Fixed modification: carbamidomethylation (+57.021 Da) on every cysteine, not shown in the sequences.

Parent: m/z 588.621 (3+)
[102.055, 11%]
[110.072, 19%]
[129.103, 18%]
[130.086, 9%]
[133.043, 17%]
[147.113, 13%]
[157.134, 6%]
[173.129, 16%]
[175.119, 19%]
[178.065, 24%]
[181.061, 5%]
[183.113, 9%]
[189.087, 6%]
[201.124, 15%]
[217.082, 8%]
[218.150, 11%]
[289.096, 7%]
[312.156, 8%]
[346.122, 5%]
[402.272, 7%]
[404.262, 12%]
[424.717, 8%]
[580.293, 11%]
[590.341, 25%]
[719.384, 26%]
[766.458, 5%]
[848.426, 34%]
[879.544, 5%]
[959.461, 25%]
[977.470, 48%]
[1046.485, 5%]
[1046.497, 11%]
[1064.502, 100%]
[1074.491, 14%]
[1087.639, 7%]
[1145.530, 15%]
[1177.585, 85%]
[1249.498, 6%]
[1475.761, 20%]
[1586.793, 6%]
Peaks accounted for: y1+ 147.113 | y2+ 218.150 | y4+ 402.272 | y7+ 766.458 | y8+ 879.544 | y10+ 1087.639 | y14+ 1475.761 | b2+ 289.096 | b3+ 346.122 | b11+ 1249.498 | y1-H2O+ 129.103 | y1-NH3+ 130.086 | y2-NH3+ 201.124 | y15-NH3+ 1586.793 | a1+ 133.043 | immonium E 102.055 | immonium H 110.072
Likeliest peptide: CQGESDHAINHLAIAK
Confidence in the match: confident
Other candidates: -
Elemental formula: C73H118N24O25S | Cleavages seen: 9 of 15 | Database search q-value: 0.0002 | Order not fixed by the main ion series: C1-Q2, E4-D6, H7-A8, N10-H11, A13-I14

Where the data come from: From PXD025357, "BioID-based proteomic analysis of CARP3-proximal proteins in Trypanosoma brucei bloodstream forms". The biological source of the sample is Trypanosoma brucei. The sample: material: cells; time: bloodstream form. Digestion was done with trypsin. Recorded on Q Exactive. Processing: isotope clusters collapsed and converted to charge 1; other peaks left as measured.